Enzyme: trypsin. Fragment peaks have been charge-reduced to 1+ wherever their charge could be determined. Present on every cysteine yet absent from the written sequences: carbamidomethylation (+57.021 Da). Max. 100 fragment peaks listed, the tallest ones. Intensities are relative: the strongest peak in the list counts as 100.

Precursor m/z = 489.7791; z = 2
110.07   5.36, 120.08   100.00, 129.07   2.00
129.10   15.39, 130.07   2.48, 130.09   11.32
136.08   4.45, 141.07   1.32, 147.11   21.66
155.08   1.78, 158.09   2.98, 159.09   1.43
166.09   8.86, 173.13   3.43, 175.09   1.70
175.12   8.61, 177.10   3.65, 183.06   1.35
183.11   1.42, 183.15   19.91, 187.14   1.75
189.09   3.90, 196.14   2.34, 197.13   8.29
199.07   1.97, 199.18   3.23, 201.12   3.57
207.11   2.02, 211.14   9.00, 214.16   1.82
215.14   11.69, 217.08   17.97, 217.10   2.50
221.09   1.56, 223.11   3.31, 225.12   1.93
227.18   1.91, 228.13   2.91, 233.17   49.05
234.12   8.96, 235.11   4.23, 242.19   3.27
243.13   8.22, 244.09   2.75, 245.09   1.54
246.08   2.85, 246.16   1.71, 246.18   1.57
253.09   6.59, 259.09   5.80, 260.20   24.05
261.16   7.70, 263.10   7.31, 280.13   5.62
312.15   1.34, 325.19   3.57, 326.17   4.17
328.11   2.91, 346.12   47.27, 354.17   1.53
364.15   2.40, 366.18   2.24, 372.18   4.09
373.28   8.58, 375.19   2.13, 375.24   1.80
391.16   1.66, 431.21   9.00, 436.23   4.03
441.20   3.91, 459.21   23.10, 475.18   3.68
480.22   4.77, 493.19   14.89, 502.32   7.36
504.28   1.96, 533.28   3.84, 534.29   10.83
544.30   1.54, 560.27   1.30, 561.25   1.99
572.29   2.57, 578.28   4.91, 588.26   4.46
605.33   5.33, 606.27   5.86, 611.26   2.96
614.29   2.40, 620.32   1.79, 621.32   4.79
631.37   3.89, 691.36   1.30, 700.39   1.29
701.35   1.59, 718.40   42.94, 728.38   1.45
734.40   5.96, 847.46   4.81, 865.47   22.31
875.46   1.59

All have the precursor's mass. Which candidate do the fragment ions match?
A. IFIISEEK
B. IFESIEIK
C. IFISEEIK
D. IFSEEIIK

Option D. Matched b and y ions: 5 for A, 6 for B, 6 for C and 9 for D.

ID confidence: secure
Assigned peaks: 120.08 [imm(F)] | 233.17 [a_2] | 346.12 [int. SEE] | 718.40 [y_6] | 260.20 [y_2] | 459.21 [int. SEEI] | 865.47 [y_7] | 147.11 [y_1] | 217.08 [int. SE] | 129.10 [y_1-H2O] | 493.19 [int. FSEE] | 215.14 [int. EI-CO] | 130.09 [y_1-NH3] | 373.28 [y_3] | 243.13 [int. EI] | 261.16 [b_2] | 502.32 [y_4] | 606.27 [b_5] | 259.09 [int. EE] | 578.28 [a_5] | 847.46 [y_7-H2O] | 588.26 [b_5-H2O] | 235.11 [int. FS] | 372.18 [int. EEI] | 189.09 [int. SE-CO] | 631.37 [y_5] | 242.19 [y_2-H2O] | 199.18 [int. II-CO] | 328.11 [int. SEE-H2O] | 217.10 [int. FS-H2O] | 364.15 [int. FSE] | 207.11 [int. FS-CO] | 199.07 [int. SE-H2O] | 225.12 [int. EI-H2O] | 227.18 [int. II] | 701.35 [b_6-H2O] | 354.17 [int. EEI-H2O] | 700.39 [y_6-H2O]